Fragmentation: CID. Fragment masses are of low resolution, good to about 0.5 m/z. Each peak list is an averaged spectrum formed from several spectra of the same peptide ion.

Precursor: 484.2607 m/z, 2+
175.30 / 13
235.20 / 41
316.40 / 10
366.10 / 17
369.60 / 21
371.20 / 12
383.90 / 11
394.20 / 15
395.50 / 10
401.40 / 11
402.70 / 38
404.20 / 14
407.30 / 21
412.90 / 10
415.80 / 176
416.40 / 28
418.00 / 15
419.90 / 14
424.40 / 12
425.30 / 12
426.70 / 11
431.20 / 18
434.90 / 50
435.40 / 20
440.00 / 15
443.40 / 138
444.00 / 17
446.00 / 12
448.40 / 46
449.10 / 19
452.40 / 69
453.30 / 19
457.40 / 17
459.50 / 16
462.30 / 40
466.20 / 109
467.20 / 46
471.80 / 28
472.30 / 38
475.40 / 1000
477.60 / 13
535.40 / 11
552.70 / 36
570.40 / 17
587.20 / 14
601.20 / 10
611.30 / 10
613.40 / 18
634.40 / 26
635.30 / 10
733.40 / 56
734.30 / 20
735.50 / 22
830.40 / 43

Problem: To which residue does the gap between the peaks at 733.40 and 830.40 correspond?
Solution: The separation is 97.00, consistent with proline (P) at residue mass 97.05.

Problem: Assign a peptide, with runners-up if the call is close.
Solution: HPVAM[Oxidation]LGAR [98%]

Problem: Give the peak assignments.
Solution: 235.20 -> b2, 415.80 -> y8^2, 416.40 -> y4, 475.40 -> p-H2O^2, 634.40 -> y6, 635.30 -> y6+i, 733.40 -> y7, 734.30 -> y7+i, 830.40 -> y8

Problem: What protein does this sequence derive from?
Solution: 1,3-beta-glucan synthase component bgs3 (bgs3, Q9P377), residues 1116 to 1124.

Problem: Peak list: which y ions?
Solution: y4, y6, y7 and y8.